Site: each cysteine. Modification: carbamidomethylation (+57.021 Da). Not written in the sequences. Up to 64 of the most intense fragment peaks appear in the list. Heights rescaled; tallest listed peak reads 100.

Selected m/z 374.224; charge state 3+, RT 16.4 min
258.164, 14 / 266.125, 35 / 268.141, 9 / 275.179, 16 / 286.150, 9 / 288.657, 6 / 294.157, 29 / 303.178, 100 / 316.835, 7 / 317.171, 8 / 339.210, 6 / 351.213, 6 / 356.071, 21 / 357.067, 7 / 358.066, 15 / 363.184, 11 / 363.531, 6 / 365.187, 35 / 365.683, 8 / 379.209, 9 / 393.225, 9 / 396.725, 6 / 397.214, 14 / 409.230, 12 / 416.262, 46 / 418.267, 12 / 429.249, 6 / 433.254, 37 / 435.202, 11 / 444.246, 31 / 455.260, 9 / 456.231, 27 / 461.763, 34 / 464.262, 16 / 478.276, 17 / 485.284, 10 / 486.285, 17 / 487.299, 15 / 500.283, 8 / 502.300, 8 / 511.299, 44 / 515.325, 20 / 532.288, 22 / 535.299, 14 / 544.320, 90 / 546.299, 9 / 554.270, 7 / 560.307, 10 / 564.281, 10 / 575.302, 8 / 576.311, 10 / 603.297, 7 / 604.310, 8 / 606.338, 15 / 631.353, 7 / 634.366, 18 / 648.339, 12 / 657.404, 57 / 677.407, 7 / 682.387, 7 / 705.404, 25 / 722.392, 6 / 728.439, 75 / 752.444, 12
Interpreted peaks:
y3 +GAR 303.18
y4 +L 416.26
y5 +A 487.30
y6 +G 544.32
y7 +L 657.40
y8 +A 728.44
y9++ +H 433.25
y10++ +G 461.76
y11++ +V 511.30
b4 393.23
b5 +A 464.26
b7 +LG 634.37
b8 +A 705.40
y3-NH3 286.15
b10-H2O++ 429.25
a8 677.41
internal-GHA 266.13
internal-VGH 294.16
internal-GHAL 379.21
Call: VVGHALGALGAR
Posterior probability: 99%
PTMs: none | Cleavages seen: 9 of 11 | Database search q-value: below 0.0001 | Protein match: 6-O-methylguanine DNA methyltransferase, DNA-binding domain protein (MXAN_3403, Q1D6X3) | Position in protein: 45-56 | Organism: Myxococcus xanthus | Order taken from the database: G10-R12

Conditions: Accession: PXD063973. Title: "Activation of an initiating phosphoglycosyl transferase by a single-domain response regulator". The sample was prepared from Myxococcus xanthus DK 1622. Conditions of this sample: strain: DK1622 background; material: cells. The digestion used trypsin. How were the spectra acquired? On Orbitrap Exploris 480, using HCD.